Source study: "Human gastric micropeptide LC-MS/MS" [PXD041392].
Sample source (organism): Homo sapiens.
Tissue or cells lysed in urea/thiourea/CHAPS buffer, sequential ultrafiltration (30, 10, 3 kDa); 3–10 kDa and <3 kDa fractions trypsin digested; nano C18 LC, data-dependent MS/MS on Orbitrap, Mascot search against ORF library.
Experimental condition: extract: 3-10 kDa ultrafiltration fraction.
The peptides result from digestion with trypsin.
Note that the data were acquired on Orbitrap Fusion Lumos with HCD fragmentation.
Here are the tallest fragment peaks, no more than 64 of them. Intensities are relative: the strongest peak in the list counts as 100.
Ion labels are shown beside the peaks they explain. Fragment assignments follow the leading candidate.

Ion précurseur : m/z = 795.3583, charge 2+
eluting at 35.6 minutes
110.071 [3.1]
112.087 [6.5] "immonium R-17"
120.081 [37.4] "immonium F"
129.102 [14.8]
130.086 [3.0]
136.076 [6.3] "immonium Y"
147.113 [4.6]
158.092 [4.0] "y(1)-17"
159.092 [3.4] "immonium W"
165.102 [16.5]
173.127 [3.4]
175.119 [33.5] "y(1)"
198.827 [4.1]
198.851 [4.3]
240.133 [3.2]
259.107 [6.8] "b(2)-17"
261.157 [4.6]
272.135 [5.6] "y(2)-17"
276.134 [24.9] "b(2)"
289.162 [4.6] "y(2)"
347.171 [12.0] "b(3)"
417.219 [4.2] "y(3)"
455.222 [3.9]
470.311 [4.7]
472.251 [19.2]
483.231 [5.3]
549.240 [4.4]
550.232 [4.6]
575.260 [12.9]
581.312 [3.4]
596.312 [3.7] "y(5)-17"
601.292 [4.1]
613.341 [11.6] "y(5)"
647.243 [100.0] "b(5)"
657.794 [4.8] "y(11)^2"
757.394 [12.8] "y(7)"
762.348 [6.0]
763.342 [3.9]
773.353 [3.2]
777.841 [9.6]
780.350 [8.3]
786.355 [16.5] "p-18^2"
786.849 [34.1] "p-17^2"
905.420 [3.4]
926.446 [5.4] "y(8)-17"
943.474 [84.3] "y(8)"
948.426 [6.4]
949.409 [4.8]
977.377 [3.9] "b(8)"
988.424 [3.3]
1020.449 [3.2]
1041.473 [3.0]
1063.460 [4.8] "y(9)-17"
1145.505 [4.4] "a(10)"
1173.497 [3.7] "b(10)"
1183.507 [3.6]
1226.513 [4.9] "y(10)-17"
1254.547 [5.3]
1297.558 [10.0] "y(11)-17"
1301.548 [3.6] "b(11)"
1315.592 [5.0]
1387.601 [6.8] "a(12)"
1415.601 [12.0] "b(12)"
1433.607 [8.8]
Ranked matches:
* FQAYDWGSPVQNR, carrying a sodium ion in place of a proton (+21.982 Da) at an undetermined site | 90%
From protein: Gastric triacylglycerol lipase (LIPF, P07098)
Position in protein: 303-315
Precursor neutral mass: 1588.702 Da